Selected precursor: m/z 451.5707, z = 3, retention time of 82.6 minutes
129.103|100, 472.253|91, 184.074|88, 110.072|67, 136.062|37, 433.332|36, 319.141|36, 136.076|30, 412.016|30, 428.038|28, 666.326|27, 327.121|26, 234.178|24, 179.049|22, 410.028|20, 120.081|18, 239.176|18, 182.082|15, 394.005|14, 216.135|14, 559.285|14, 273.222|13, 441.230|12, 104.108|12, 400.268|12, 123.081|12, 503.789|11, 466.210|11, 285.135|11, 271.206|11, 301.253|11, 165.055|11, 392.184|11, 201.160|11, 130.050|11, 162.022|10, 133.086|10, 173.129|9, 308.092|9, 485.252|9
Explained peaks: 182.082 [y1+ +Y]; 319.141 [y2+ +H]; 466.210 [y3+ +F]; 666.326 [y5+ +SL]; 441.230 [y7++ +SK]; 472.253 [b4+]; 559.285 [b5+ +S]; 485.252 [int. SLFH]; 110.072 [imm. H]; 120.081 [imm. F]; 136.076 [imm. Y]
Likeliest peptide: RTVDSKSLFHY, probability 99%
Chemical formula: C61H93N17O18
Precursor error: +1.3 ppm
Matched intensity: 34%
Bond coverage: 6 of 10
Protein match: Carbamoyl-phosphate synthase [ammonia], mitochondrial (Cps1, Q8C196)

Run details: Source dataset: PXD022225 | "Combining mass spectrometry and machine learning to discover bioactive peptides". Biological source: Mus musculus. Digestion enzyme: none used. Which fragmentation method? HCD.